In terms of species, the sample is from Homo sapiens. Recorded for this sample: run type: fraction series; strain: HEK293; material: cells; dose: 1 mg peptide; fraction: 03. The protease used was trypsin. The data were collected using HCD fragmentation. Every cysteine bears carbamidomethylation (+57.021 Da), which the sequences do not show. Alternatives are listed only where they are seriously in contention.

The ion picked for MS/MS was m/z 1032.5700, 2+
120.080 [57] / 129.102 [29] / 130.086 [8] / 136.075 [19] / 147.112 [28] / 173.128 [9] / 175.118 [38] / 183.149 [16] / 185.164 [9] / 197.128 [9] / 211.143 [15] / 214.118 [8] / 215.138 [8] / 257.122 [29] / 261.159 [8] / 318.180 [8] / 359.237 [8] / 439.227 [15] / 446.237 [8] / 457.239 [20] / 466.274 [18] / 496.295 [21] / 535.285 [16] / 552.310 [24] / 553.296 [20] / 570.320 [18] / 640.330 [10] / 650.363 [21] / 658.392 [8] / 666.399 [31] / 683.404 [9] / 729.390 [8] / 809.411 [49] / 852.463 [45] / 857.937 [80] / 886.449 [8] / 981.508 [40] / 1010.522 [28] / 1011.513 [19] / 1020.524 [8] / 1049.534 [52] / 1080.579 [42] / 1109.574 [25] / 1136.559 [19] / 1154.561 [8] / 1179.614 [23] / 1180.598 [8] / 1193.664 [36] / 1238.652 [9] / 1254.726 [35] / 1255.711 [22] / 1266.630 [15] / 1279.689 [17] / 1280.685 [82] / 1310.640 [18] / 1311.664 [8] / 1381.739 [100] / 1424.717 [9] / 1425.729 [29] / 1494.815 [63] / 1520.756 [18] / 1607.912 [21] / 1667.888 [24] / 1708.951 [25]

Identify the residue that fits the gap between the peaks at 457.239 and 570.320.
Gap of 113.081 observed, consistent with residue mass 113.084 for leucine or isoleucine (L/I).

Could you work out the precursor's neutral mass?
Take the m/z, subtract 1.00728, multiply what remains by 2, and you get 2063.125 Da.

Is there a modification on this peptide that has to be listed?
Modifications to report: none.

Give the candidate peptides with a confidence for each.
AANVTLLTSLVEGEAVHLAR
ID confidence: 99%

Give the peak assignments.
[(175.12, "y1"), (197.13, "int TL-H2O"), (214.12, "int NV"), (215.14, "int TL"), (257.12, "b3"), (359.24, "y3"), (439.23, "b5-H2O"), (457.24, "b5"), (496.30, "y4"), (552.31, "b6-H2O"), (553.30, "b6-NH3"), (570.32, "b6"), (666.40, "y6"), (683.40, "b7"), (852.46, "y8"), (981.51, "y9"), (1080.58, "y10"), (1193.66, "y11"), (1280.69, "y12"), (1381.74, "y13"), (1494.82, "y14"), (1607.91, "y15"), (1708.95, "y16")]

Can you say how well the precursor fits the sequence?
Error in ppm: -5.8 (calculated m/z 1032.5760).

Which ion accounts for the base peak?
The signal at m/z 1381.739 is annotated y13: the last 13 residues (TSLVEGEAVHLAR), charge 1+.